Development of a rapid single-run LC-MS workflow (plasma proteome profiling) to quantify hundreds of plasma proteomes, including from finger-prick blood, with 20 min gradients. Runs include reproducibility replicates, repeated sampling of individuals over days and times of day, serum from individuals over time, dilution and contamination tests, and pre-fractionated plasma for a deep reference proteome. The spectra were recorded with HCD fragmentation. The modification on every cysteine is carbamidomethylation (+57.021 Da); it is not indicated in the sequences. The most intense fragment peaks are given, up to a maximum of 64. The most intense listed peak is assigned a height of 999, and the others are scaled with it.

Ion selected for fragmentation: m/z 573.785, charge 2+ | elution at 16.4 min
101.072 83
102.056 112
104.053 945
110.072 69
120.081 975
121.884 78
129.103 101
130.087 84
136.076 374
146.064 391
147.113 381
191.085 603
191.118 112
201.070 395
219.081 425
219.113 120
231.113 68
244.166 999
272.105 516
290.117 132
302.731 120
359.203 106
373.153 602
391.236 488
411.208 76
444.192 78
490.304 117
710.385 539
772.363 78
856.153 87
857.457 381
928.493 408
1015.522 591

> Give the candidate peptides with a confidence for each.
MSAFGYVFPK
ID confidence: very high, 99%

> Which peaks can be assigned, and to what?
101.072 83 unknown
102.056 112 unknown
104.053 945 imm(M)
110.072 69 unknown
120.081 975 imm(F)
121.884 78 unknown
129.103 101 y1-H2O
130.087 84 y1-NH3
136.076 374 imm(Y)
146.064 391 unknown
147.113 381 y1
191.085 603 a2
191.118 112 int. AF-CO
201.070 395 b2-H2O
219.081 425 b2
219.113 120 int. AF
231.113 68 unknown
244.166 999 y2
272.105 516 b3-H2O
290.117 132 b3
302.731 120 unknown
359.203 106 unknown
373.153 602 unknown
391.236 488 y3
411.208 76 unknown
444.192 78 unknown
490.304 117 y4
710.385 539 y6
772.363 78 unknown
856.153 87 unknown
857.457 381 y7
928.493 408 y8
1015.522 591 y9

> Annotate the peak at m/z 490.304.
The signal at m/z 490.304 corresponds to y4, namely the last 4 residues (VFPK), charge 1+.